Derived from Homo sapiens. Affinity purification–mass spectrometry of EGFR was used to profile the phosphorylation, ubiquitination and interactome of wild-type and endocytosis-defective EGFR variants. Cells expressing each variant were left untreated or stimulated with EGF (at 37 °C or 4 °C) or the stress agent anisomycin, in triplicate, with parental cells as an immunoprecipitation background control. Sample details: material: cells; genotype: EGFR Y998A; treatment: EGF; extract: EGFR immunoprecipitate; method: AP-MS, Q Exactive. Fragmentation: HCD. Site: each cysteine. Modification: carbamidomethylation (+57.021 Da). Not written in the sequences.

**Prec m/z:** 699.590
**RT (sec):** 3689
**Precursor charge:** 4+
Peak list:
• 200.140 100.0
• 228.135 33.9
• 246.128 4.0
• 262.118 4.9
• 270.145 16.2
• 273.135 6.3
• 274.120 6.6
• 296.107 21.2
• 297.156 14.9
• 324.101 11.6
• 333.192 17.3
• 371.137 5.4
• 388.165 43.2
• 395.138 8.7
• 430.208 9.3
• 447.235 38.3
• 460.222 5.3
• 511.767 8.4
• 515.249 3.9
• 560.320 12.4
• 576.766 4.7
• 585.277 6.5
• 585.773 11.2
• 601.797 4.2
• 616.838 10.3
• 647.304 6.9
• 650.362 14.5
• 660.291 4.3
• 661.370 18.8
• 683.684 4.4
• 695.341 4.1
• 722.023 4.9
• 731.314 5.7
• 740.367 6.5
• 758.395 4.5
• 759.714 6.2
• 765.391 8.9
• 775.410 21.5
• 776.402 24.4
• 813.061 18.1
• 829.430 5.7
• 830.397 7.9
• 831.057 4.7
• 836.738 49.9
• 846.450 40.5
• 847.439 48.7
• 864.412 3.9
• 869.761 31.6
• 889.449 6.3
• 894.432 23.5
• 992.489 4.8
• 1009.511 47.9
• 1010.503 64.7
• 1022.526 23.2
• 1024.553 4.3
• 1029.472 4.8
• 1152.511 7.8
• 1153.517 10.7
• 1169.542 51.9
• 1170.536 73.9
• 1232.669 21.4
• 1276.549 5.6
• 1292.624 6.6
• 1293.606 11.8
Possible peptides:
- STVACIDRN(deam)GLQSCPIKEDSFLQR (prob. 0.95)
Modified residues: deamidation on N9 | Elemental formula: C116H191N35O41S2 | Intensity explained: 23% | From protein: Epidermal growth factor receptor (EGFR, P00533) | Protein positions: 1045-1068 | Precursor neutral mass: 2794.331 Da
Assignments: 836.738 (y21+++); 869.761 (y22+++); 894.432 (y7); 1022.526 (y8); 1232.669 (y10); 813.061 (y20+++); 270.145 (b3-H2O); 650.362 (y5); 616.838 (y10++); 765.391 (y6); 511.767 (y8++); 740.367 (y12++); 889.449 (y15++); 759.714 (y19+++); 722.023 (y18+++); 683.684 (y17+++); 695.341 (precursor-NH3++++)